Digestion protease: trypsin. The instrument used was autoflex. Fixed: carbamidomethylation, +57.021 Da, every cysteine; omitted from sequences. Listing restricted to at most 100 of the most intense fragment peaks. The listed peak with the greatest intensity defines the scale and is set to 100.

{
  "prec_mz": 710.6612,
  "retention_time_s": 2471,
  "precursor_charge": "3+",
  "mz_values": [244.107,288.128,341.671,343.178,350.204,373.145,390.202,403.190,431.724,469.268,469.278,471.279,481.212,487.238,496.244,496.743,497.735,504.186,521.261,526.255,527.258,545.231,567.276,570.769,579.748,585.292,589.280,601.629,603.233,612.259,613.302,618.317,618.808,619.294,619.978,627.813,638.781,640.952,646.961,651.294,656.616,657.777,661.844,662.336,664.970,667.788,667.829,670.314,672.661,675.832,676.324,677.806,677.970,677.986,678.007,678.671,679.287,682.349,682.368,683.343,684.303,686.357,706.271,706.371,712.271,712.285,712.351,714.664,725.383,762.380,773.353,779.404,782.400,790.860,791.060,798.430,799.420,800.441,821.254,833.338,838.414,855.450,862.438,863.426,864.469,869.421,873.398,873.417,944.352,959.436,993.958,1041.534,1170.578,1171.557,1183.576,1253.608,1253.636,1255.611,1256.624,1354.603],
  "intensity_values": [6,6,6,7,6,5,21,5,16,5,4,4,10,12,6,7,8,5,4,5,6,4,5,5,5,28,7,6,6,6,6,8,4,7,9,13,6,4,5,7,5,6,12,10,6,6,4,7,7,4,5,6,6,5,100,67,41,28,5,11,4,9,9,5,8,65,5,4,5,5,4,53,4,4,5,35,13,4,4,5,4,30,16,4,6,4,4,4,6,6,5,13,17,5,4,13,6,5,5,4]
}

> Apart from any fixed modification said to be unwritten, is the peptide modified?
Reportable modification: yes; phosphorylation on T12.

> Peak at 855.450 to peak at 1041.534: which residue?
With a residue mass of 186.079, tryptophan (W) matches the gap of 186.084.

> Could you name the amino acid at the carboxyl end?
Arginine (R).

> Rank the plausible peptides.
KGSPVSEIGWET(ph)PPPESPR 0.99

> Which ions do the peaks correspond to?
585.292 (y5) | 682.349 (y6) | 779.404 (y7) | 390.202 (y7^2) | 545.231 (y9^2) | 469.278 (b5) | 343.178 (b7^2) | 798.430 (b8) | 855.450 (b9) | 1041.534 (b10) | 1170.578 (b11) | 773.353 (b14^2) | 762.380 (y7-NH3) | 862.438 (y8-H3PO4) | 431.724 (y8-H3PO4^2) | 496.244 (y9-H3PO4^2) | 589.280 (y10-H3PO4^2) | 657.777 (y11-H2O^2) | 838.414 (b9-NH3) | 1253.608 (b12-H3PO4) | 667.788 (b12-NH3^2) | 675.832 (b13-H3PO4^2) | 678.007 (p-H3PO4^3) | 244.107 (internal GW) | 496.743 (y9-H3PO4^2 13C)

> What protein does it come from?
Beta-1-syntrophin (SNTB1, Q13884), residues 203 to 221.

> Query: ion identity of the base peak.
The ion at m/z 678.007 is p-H3PO4^3, corresponding to the whole peptide after loss of phosphoric acid.